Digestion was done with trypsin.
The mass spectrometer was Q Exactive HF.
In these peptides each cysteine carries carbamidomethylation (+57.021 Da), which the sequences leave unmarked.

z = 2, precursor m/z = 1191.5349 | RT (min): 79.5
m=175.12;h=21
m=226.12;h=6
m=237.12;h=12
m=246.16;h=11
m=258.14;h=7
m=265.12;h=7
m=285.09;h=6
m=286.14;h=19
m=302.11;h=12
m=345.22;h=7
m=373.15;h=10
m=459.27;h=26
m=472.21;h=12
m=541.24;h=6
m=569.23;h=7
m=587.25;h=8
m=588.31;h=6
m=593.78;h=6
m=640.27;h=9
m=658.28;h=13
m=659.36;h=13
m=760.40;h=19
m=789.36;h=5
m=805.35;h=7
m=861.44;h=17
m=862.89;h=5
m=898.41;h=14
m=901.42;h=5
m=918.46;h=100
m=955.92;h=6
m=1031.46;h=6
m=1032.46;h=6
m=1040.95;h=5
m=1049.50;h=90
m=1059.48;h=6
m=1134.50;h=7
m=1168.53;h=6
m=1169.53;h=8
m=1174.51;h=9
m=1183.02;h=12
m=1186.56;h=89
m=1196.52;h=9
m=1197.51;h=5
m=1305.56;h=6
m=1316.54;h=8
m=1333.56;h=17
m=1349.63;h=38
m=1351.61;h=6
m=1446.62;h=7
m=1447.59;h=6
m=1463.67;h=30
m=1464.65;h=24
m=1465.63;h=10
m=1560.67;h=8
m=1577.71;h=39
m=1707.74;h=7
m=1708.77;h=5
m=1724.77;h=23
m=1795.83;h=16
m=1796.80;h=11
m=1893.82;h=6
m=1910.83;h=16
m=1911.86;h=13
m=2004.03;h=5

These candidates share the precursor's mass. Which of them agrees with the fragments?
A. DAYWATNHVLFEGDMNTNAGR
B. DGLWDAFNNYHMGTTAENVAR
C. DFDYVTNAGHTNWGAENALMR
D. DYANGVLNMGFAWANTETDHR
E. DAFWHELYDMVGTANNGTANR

Candidate B. Compare the matched b and y ions: 1 for A, 28 for B, 2 for C, 1 for D and 2 for E.

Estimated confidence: 0.99
What each peak is:
y1: 175.12
y2: 246.16
y3: 345.22
y4: 459.27
y5: 588.31
y6: 659.36
y7: 760.40
y8: 861.44
y9: 918.46
y10: 1049.50
y11: 1186.56
y11 2+: 593.78
y12: 1349.63
y13: 1463.67
y14: 1577.71
y14 2+: 789.36
y15: 1724.77
y15 2+: 862.89
y16: 1795.83
y16 2+: 898.41
y17: 1910.83
y17 2+: 955.92
b3: 286.14
b4: 472.21
b5: 587.25
b6: 658.28
b7: 805.35
b11: 1333.56
y11-H2O: 1168.53
y11-NH3: 1169.53
y13-NH3: 1446.62
y14-NH3: 1560.67
y15-NH3: 1707.74
y17-NH3: 1893.82
b5-H2O: 569.23
b6-H2O: 640.27
b11-NH3: 1316.54
b12-NH3: 1447.59
a3: 258.14
a11: 1305.56
parent-NH3 2+: 1183.02
int WD: 302.11
int WDA: 373.15